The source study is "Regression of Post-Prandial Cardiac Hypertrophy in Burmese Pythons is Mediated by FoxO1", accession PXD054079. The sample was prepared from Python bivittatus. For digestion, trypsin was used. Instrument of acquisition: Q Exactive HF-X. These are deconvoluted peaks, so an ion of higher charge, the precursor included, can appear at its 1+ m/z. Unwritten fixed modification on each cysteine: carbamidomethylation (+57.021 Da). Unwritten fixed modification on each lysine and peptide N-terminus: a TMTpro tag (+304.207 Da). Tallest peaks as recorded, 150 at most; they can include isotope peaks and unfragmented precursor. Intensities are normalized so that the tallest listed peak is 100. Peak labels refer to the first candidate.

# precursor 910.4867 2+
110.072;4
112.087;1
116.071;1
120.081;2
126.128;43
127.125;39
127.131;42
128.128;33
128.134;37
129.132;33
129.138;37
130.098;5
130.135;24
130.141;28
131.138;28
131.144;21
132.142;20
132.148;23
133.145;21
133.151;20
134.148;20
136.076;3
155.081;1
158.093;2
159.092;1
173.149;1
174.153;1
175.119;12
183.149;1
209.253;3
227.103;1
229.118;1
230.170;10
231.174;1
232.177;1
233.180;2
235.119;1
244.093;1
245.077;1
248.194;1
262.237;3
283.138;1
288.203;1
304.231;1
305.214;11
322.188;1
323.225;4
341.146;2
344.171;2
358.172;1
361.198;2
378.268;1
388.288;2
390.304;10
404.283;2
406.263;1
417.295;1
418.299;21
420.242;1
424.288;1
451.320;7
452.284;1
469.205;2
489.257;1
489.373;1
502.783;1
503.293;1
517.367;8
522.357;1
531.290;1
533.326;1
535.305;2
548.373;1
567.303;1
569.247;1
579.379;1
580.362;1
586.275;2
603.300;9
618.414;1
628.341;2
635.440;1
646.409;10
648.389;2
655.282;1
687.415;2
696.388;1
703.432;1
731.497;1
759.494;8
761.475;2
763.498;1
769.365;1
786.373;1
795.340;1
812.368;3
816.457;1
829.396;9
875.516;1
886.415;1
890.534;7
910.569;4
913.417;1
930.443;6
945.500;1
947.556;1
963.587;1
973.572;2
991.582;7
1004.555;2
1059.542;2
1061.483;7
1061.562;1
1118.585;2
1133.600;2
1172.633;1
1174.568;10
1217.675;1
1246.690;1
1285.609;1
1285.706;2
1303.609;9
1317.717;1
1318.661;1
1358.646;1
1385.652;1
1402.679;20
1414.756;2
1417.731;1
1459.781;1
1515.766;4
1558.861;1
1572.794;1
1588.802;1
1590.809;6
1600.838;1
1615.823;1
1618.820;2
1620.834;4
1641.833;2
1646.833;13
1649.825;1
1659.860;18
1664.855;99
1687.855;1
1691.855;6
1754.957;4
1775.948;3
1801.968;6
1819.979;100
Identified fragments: 112.09 (imm(R-NH3)); 126.13 (tag reporter); 127.13 (tag reporter); 127.13 (tag reporter); 128.13 (tag reporter); 128.13 (tag reporter); 129.13 (tag reporter); 129.14 (tag reporter); 130.14 (tag reporter); 130.14 (tag reporter); 131.14 (tag reporter); 131.14 (tag reporter); 132.14 (tag reporter); 132.15 (tag reporter); 133.15 (tag reporter); 133.15 (tag reporter); 134.15 (tag reporter); 158.09 (y1-NH3+); 159.09 (imm(W)); 175.12 (y1+); 305.21 (intact tag); 341.15 (internal-PEN); 344.17 (y2-NH3+); 361.20 (y2+); 390.30 (a1+); 418.30 (b1+); 469.21 (internal-PENQ); 489.26 (y3+); 489.37 (a2+); 517.37 (b2+); 586.28 (y4-NH3+); 603.30 (y4+); 618.41 (a3+); 646.41 (b3+); 655.28 (internal-PENQW); 731.50 (a4+); 759.49 (b4+); 812.37 (y6-NH3+); 829.40 (y6+); 890.53 (b5+); 913.42 (y7-NH3+); 930.44 (y7+); 963.59 (a6+); 973.57 (b6-H2O+); 991.58 (b6+); 1061.48 (y8+); 1174.57 (y9+); 1217.68 (b8+); 1285.61 (y10-H2O+); 1303.61 (y10+); 1385.65 (y11-NH3+); 1402.68 (y11+); 1459.78 (b10+); 1819.98 (p+)
Peptide call: IVELMTPENQWR (99%)
PTMs: only the fixed ones
Theoretical neutral mass: 1818.9623 Da
Precursor error: -1.9 ppm
Bonds covered: 10 of 11
Protein's organism: Python bivittatus
Peptide ends: one end was not made by the enzyme